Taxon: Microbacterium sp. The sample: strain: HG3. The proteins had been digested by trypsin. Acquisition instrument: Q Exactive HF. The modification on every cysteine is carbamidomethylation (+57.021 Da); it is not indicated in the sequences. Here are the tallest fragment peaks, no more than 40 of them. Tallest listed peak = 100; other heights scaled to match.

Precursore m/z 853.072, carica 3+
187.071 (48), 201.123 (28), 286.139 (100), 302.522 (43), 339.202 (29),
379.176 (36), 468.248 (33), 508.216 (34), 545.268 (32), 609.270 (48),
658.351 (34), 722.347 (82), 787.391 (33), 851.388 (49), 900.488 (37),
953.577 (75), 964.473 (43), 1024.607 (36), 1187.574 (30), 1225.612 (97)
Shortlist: {"EGVVTVEESQTFGTELELTEGM[Oxidation]R": "fairly confident, 90%"}
Matched intensity: 63%; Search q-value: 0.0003; Order not shown by the fragments: E1-G2, V4-E15, G21-R23
Assignments:
187.071 (48) b2, 201.123 (28) VT internal, 286.139 (100) b3, 302.522 (43) unassigned, 339.202 (29) unassigned,
379.176 (36) y3, 468.248 (33) b5-H2O, 508.216 (34) y4, 545.268 (32) y5-CH4SO, 609.270 (48) y5,
658.351 (34) y6-CH4SO, 722.347 (82) y6, 787.391 (33) y7-CH4SO, 851.388 (49) y7, 900.488 (37) unassigned,
953.577 (75) unassigned, 964.473 (43) y8, 1024.607 (36) unassigned, 1187.574 (30) unassigned, 1225.612 (97) unassigned